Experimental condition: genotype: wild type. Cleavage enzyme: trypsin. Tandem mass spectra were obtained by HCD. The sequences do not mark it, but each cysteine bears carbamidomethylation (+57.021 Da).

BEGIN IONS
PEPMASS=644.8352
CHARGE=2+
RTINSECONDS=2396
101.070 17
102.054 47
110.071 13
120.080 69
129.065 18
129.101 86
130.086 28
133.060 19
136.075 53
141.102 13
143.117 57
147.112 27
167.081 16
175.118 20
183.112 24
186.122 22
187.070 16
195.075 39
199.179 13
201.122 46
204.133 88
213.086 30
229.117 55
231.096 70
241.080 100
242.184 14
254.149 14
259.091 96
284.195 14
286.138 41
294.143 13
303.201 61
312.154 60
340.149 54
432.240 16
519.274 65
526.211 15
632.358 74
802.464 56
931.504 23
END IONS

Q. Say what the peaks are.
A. y1+ = 147.11 | y2+ = 204.13 | y3+ = 303.20 | y4+ = 432.24 | y5+ = 519.27 | y6+ = 632.36 | y8+ = 802.46 | y9+ = 931.50 | b2+ = 259.09 | y1-H2O+ = 129.10 | y1-NH3+ = 130.09 | y2-H2O+ = 186.12 | b2-H2O+ = 241.08 | b3-H2O+ = 340.15 | b5-H2O+ = 526.21 | a1+ = 102.05 | a2+ = 231.10 | internal LS-H2O = 183.11 | internal EG = 187.07 | internal LS = 201.12 | internal EV = 229.12 | internal GIL = 284.20 | internal VEG = 286.14

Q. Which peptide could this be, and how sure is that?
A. EEVEGILSEVGK [99%]

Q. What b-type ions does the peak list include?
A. b2.